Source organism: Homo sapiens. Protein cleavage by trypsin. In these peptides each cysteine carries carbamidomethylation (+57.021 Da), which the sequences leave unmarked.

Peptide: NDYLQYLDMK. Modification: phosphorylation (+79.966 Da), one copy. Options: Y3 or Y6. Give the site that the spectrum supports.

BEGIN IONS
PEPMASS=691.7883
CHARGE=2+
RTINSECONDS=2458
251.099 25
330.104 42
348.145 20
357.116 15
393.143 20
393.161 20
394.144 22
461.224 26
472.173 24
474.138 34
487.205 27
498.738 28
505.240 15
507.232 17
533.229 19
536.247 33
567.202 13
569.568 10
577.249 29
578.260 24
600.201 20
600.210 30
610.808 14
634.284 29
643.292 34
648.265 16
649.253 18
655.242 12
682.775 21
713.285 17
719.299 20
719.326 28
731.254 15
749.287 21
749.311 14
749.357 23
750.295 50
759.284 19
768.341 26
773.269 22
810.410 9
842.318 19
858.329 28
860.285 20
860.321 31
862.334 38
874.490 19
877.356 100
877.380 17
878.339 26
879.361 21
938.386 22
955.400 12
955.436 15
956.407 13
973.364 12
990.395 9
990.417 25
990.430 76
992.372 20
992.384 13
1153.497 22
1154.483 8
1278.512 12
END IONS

Y6 accounts for b5 at 634.284, y6 at 877.356 and y7 at 990.430, which Y3 cannot do. It sits on Y6: NDYLQY[Phospho]LDMK.

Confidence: confident
Labelled peaks: y5 749.287; y6 877.356; y7 990.430; y8 1153.497; y8 2+ 577.249; b3 393.143; b5 634.284; b7 990.395; y6-NH3 860.321; y7-NH3 2+ 487.205; b6-NH3 860.285; b7-NH3 973.364; precursor-H2O 2+ 682.775; internal QY[Phospho]LD 600.201